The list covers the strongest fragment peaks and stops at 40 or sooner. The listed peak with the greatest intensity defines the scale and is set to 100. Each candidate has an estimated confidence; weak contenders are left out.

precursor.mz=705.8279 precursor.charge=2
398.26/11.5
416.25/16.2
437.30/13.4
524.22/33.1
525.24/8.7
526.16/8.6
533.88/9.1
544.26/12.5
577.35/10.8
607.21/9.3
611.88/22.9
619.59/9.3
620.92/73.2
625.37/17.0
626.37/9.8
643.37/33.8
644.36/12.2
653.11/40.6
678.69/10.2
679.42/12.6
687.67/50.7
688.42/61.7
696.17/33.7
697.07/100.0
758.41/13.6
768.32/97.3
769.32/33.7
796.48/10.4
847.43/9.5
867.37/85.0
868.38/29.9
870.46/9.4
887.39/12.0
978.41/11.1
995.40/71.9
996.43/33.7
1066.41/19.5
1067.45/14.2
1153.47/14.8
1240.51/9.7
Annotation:
m/z 437.30: y_3 +FDR
m/z 524.22: y_4 +S
m/z 653.11: y_5 +E
m/z 768.32: y_6 +D
m/z 867.37: y_7 +V
m/z 995.40: y_8 +Q
m/z 1066.41: y_9 +A
m/z 533.88: y_9++
m/z 1153.47: y_10 +S
m/z 577.35: y_10++
m/z 1240.51: y_11 +S
m/z 620.92: y_11++
m/z 416.25: b_5
m/z 544.26: b_6 +Q
m/z 643.37: b_7 +V
m/z 758.41: b_8 +D
m/z 887.39: b_9 +E
m/z 978.41: y_8-NH3
m/z 611.88: y_11-H2O++
m/z 398.26: b_5-H2O
m/z 625.37: b_7-H2O
m/z 870.46: b_9-NH3
m/z 697.07: parent-H2O++
m/z 525.24: y_4 iso1
m/z 644.36: b_7 iso1
m/z 769.32: y_6 iso1
m/z 868.38: y_7 iso1
m/z 996.43: y_8 iso1
m/z 1067.45: y_9 iso1
Potential peptides:
1) GLSSAQVDESFDR, very strong
Mods: none | Calculated mass: 1409.6423 Da

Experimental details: Species: Magallana gigas. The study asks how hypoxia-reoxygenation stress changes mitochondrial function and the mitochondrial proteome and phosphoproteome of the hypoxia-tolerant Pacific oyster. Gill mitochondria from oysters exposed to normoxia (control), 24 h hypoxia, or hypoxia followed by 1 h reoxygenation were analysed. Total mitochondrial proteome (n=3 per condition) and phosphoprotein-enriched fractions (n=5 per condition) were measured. Recorded for this sample: material: gill mitochondria; extract: phosphoprotein-enriched mitochondrial proteins. Digested with trypsin. Precursor fragmentation: CID. Fragment tolerance: 0.5 m/z.